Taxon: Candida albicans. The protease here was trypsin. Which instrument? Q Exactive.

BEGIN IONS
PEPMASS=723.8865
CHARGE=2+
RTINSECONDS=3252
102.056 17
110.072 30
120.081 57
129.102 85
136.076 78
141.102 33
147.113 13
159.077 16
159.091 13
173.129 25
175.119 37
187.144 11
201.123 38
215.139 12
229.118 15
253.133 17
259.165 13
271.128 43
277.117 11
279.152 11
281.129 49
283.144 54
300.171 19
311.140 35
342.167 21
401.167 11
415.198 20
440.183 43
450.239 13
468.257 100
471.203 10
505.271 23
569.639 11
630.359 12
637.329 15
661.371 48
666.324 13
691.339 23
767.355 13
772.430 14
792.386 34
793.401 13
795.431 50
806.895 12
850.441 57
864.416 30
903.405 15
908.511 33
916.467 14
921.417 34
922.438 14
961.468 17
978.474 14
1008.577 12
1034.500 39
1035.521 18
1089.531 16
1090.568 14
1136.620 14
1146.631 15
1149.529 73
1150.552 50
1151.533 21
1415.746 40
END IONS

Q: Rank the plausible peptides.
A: YFEVILVDPSHK, secure

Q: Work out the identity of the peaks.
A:
102.056 E immonium
110.072 H immonium
120.081 F immonium
129.102 y1-H2O+
136.076 Y immonium
147.113 y1+
283.144 a2+
311.140 b2+
440.183 b3+
450.239 y4-H2O+
468.257 y4+
795.431 y7+
908.511 y8+
1136.620 y10+
Looks chimeric with: LWDLETGETTQR, 2+, precursor 724.86. Ions: y1+ 175.119, b2+ 300.171, b3+ 415.198, y4+ 505.271, y6+ 691.339, y7+ 792.386